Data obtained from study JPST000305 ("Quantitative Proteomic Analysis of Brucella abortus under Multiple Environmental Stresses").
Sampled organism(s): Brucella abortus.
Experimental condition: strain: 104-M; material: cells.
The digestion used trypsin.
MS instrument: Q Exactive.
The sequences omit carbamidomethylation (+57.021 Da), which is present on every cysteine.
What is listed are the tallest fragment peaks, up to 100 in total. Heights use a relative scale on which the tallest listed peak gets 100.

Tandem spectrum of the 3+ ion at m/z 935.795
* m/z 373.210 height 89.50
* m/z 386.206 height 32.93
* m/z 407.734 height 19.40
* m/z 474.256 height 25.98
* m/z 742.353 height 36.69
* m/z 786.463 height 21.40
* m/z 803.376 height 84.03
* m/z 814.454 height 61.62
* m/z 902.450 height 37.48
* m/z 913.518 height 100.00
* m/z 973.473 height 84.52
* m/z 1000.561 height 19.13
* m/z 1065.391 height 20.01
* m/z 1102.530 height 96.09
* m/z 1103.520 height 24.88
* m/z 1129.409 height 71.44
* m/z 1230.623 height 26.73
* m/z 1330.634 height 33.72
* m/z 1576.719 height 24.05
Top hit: SVGRPAFVVSTEGGMDIEAVAEETPEK 90%
Mods: none | Chemical formula: C120H193N31O44S | Backbone bonds with an ion: 11 of 26 | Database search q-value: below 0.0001 | Source protein: Succinate--CoA ligase [ADP-forming] subunit beta (sucC, Q57AX2) | Position in protein: 127-153
Ion assignments: y3 373.210; y4 474.256; y7 803.376; y8 902.450; y9 973.473; y10 1102.530; y12 1330.634; b8 814.454; b8(2+) 407.734; b9 913.518; b10 1000.561; b12 1230.623; a8 786.463